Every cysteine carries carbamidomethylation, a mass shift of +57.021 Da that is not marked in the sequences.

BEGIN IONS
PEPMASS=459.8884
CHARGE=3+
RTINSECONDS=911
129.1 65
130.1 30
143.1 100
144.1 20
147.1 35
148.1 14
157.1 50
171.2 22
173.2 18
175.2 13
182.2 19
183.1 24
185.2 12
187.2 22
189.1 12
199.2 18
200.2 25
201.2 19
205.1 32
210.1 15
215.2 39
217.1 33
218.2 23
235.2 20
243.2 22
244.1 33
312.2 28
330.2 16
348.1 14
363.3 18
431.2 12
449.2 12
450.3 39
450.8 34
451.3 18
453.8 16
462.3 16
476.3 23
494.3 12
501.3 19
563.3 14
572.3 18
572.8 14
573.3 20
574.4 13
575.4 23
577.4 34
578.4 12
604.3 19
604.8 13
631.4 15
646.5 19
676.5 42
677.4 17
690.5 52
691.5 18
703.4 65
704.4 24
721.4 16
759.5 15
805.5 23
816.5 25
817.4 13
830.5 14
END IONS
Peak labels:
mz,ion
129.1,y_1-H2O
143.1,a_2
147.1,y_1
171.2,b_2
200.2,y_2-H2O
494.3,y_4
604.3,y_10++
631.4,y_5
759.5,y_6
830.5,y_7
Proposed sequence: GIDDM[Oxidation]AQHYLAK
Reliability: 99%
Not ruled out: none
Modifications: oxidation on M5; Chemical formula: C59H92N16O20S; Theoretical neutral mass: 1376.6395 Da; Share of listed intensity explained: 21%; Backbone bonds with an ion: 6 of 11; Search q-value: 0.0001; Protein: Thermosome (Nmar_1792, A9A3Y8); Protein positions: 300-311; Order taken from the database: G1-I2, D3-M5, Y9-A11

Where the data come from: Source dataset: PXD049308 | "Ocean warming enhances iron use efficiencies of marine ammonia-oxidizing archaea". This sample is of Nitrosopumilus maritimus SCM1 origin. The sample: strain: SCM1; material: whole cells; medium: trace metal clean medium with 1 mM ammonia. The protein sample was treated with trypsin for digestion. The instrument in this experiment was Orbitrap Fusion. Fragment m/z values are accurate only to about 0.5.